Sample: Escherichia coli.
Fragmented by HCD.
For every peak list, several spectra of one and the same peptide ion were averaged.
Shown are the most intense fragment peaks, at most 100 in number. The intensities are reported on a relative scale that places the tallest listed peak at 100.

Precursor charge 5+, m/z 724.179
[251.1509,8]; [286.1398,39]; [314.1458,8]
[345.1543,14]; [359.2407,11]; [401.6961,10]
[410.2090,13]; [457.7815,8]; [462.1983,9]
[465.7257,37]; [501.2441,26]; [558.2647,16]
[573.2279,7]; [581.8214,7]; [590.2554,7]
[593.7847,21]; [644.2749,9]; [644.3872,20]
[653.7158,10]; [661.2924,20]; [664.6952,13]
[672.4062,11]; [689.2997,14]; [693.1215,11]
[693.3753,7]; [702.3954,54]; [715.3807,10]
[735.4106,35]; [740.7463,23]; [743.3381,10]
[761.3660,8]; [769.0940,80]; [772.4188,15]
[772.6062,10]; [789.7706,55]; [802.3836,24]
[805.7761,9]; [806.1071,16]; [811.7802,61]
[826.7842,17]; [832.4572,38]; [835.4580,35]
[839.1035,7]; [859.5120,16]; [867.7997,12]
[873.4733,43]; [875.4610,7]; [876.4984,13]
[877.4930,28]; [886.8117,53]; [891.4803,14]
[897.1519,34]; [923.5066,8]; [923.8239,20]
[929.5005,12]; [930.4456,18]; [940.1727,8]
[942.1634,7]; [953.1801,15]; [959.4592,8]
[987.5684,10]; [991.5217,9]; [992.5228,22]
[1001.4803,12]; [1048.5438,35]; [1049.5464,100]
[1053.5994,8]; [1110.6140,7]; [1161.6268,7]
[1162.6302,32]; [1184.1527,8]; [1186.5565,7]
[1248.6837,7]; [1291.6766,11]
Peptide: AQNFEAVAQYQFDFGLRPSLAYLQSKGKNLGR, 90%
Intensity explained: 23% | Taxon: Escherichia coli | Residues the ladder does not order: A1-N3, F4-E5, D13-L23, S25-K26, G27-R32
Ions assigned:
m/z 314.1458: b3
m/z 462.1983: int(NFEA)
m/z 573.2279: b5-NH3
m/z 590.2554: b5
m/z 644.2749: b6-NH3
m/z 644.3872: y6
m/z 661.2924: b6
m/z 740.7463: y20^3+
m/z 743.3381: b7-NH3
m/z 789.7706: y21^3+
m/z 832.4572: y22^3+
m/z 859.5120: y8
m/z 886.8117: y23^3+
m/z 929.5005: y24^3+
m/z 953.1801: y25^3+
m/z 959.4592: b9
m/z 987.5684: y9
m/z 1110.6140: y20^2+
m/z 1184.1527: y21^2+